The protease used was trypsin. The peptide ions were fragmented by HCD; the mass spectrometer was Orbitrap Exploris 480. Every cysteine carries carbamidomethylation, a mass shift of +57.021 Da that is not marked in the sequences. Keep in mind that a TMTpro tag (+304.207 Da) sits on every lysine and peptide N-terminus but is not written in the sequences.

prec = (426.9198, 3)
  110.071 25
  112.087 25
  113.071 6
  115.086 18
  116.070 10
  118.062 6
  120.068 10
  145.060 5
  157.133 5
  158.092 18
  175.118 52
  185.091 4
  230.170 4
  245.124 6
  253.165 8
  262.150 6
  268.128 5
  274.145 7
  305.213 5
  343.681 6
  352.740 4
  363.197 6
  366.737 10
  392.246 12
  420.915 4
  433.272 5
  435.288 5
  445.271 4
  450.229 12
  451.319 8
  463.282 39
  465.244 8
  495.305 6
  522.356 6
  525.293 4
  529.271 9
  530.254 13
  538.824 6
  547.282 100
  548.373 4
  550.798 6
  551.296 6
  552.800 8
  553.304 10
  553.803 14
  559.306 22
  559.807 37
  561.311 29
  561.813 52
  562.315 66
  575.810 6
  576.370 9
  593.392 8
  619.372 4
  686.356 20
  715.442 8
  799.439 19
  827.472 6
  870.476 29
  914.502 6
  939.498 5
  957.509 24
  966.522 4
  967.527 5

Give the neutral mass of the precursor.
Neutral mass: 1277.738 Da; formula: (m/z − 1.00728) × 3.

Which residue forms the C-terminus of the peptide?
That is arginine (R).

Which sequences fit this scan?
1. SALRPSTSR, 0.99

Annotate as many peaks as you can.
112.087 Imm-R-NH3, 158.092 y_1-NH3+, 175.118 y_1+, 185.091 internal PS, 245.124 y_2-NH3+, 262.150 y_2+, 274.145 y_5++, 305.213 intact tag, 343.681 y_6-NH3++, 363.197 y_3+, 366.737 b_4++, 392.246 b_1+, 420.915 p-H2O+++, 435.288 a_2+, 445.271 b_2-H2O+, 450.229 y_4+, 463.282 b_2+, 529.271 y_5-H2O+, 530.254 y_5-NH3+, 547.282 y_5+, 548.373 a_3+, 576.370 b_3+, 686.356 y_6-NH3+, 715.442 b_4-NH3+, 799.439 y_7-NH3+, 870.476 y_8-NH3+

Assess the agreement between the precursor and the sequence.
The mass error is -0.1 ppm, as the calculated m/z is 426.9198.